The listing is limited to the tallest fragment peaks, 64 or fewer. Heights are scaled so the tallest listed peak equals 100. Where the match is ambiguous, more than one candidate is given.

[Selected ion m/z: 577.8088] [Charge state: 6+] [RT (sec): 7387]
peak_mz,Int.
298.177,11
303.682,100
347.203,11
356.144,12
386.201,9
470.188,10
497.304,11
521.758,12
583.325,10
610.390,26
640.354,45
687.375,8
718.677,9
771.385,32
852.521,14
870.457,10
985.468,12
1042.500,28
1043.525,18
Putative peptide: TAKPVILEPMMLVTITVPEENLGDVMGHVTAR
P(correct): 90%
Other candidates: n/a
Modified residues: none | Calculated mass: 3460.8132 Da | Cleavages seen: 9 of 31 | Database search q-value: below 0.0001 | Observed mass: 3460.809 Da | Residues the ladder does not order: T1-V5, L7-E8, P9-L22, G23-D24, H28-V29, T30-R32
Ions assigned: 640.354: y6, 771.385: y7, 1042.500: y10, 610.390: b6, 852.521: b8, 356.144: internal PEE, 521.758: y10++, 298.177: internal TVP, 497.304: b5, 347.203: y3, 470.188: internal PEEN, 870.457: y8, 583.325: y5, 386.201: y7++

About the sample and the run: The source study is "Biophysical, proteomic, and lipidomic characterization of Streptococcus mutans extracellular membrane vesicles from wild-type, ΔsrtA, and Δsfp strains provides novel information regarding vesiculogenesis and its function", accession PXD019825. The sample material stems from Streptococcus mutans serotype C. Sample conditions: material: cytoplasmic membrane; medium: Terleckyj defined medium; genotype: wild type. The protease here was trypsin. The instrument used was Q Exactive HF.